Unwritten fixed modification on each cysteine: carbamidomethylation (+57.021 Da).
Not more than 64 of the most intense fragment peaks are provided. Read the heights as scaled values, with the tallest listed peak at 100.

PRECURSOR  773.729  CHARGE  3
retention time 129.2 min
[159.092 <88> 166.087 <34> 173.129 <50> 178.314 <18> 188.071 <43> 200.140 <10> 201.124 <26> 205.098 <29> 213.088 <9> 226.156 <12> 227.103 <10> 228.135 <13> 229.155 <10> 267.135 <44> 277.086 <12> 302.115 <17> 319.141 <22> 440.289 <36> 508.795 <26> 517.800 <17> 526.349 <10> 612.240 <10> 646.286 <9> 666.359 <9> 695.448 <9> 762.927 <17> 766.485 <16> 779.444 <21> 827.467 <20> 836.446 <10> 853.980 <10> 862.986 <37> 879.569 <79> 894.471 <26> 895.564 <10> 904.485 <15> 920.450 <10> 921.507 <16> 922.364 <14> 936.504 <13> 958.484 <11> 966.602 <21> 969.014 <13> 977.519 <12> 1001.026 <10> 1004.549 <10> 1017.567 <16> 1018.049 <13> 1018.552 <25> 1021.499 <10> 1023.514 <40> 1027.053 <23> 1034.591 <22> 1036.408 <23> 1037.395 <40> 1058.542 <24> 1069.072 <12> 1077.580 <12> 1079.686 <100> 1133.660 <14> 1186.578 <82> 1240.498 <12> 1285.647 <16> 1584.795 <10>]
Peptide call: SLPKLDKIAIPDFGTGAM(+15.99)ENW
Reliability: 0.90
Alternative assignments: none close
Elemental formula: C105H163N25O32S
Theoretical neutral mass: 2318.1617 Da
Matched intensity: 32%
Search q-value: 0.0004
Neutral mass: 2318.165 Da
Order not shown by the fragments: S1-L2, P3-I8, P11-G16
Assignments:
159.092,immonium W
173.129,a2
201.124,b2
205.098,y1
302.115,y2-NH3
319.141,y2
695.448,internal PKLDKI
827.467,b16++
853.980,b17-H2O++
862.986,b17++
895.564,b8
936.504,b18++
966.602,b9
1001.026,b19++
1079.686,b10
1240.498,y11

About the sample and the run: Species of origin: Homo sapiens. Experimental condition: method: Orbitrap Fusion Lumos, chymotrypsin digest, EThcD. The enzyme used for digestion was chymotrypsin. The fragmentation method was HCD.